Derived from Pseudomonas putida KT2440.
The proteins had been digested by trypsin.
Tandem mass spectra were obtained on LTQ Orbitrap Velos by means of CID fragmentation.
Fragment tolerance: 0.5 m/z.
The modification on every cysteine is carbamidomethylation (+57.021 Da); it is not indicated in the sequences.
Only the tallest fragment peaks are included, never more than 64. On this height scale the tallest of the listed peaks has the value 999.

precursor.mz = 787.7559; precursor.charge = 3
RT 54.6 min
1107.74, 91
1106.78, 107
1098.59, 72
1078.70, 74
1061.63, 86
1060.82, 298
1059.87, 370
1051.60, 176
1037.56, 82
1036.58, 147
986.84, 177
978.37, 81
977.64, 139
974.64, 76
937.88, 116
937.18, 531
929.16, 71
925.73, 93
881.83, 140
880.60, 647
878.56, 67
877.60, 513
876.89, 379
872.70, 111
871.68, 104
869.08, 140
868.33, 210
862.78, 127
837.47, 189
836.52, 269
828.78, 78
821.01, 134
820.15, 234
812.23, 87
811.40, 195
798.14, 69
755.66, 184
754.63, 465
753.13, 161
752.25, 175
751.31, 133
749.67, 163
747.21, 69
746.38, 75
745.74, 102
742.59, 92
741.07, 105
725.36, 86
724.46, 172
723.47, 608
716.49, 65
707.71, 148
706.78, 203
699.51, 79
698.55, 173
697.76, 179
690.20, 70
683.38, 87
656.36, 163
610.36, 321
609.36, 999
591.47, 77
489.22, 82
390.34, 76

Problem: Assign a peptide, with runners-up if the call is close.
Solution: IEFVLSNSGHIQSILNPPGNPK 99%

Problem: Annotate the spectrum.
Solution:
ion	m/z
b3	390.34
b4	489.22
y6	609.36
y6 iso1	610.36
y7	723.47
y7 iso1	724.46
b14-H2O^2+	754.63
b15^2+	820.15
y8	836.52
b16^2+	876.89
y17^2+	880.60
b17^2+	925.73
y18^2+	937.18
y19^2+	986.84
y10	1036.58
y10 iso1	1037.56
b20^2+	1059.87

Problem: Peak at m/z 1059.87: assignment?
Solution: The signal at m/z 1059.87 is annotated b20^2+: the first 20 residues (IEFVLSNSGHIQSILNPPGN), charge 2+.

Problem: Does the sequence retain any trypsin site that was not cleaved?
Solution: None.

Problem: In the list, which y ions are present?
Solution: y6, y7, y8, y10, y17, y18 and y19.